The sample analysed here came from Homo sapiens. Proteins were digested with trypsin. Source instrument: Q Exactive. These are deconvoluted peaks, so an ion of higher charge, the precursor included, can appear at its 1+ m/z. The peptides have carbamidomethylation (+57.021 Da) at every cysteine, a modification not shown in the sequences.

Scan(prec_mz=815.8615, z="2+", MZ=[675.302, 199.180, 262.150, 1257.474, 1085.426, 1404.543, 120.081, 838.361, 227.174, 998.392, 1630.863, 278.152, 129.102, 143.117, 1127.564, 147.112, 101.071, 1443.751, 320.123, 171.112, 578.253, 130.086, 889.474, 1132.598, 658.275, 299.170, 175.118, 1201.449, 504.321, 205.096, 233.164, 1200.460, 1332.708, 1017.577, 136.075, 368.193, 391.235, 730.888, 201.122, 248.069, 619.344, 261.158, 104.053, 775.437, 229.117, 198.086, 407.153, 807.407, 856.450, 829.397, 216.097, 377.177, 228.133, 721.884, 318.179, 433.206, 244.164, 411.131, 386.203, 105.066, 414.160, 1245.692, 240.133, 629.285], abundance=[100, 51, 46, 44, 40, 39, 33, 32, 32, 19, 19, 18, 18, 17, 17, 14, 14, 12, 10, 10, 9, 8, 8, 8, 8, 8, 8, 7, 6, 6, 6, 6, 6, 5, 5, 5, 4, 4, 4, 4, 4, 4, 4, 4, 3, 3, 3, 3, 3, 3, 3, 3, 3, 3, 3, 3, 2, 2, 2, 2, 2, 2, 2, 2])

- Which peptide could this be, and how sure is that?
  ILFGDSCYPSNDSR
Probability: 99%
Could also be: none close

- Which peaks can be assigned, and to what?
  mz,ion
175.118,y1
262.150,y2
377.177,y3
578.253,y5
675.302,y6
838.361,y7
998.392,y8
1085.426,y9
1200.460,y10
1257.474,y11
1404.543,y12
227.174,b2
658.275,y6-NH3
199.180,a2
205.096,FG internal
233.164,LF-CO internal
248.069,SC internal
261.158,LF internal
318.179,LFG internal
320.123,FGD internal
407.153,FGDS internal
411.131,SCY internal
414.160,PSND internal
433.206,LFGD internal
120.081,imm(F)
136.075,imm(Y)